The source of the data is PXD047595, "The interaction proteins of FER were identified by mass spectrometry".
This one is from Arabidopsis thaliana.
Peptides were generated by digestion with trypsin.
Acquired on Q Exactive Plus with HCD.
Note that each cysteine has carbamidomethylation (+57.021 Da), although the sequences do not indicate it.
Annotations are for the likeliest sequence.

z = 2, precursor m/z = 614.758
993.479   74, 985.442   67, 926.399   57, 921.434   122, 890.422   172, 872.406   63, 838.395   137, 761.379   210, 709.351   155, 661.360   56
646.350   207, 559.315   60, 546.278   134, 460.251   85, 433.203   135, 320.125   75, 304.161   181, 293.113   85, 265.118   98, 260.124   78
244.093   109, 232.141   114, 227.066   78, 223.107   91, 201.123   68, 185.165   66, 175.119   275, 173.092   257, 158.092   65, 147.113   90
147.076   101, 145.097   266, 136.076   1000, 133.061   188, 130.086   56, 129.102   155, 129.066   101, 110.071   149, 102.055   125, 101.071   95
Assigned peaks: 101.07 is Q immonium, 102.06 is E immonium, 136.08 is Y immonium, 158.09 is y1-NH3, 175.12 is y1, 227.07 is b2-NH3, 244.09 is b2, 265.12 is int. EY-CO, 293.11 is int. EY, 304.16 is y2, 433.20 is y3, 709.35 is y5, 838.40 is y6, 921.43 is y7-CH4SO
Candidate: DQM(ox)EYIEER
Estimated confidence: 45%
Close rivals: DQM(ox)EYLEER - 45%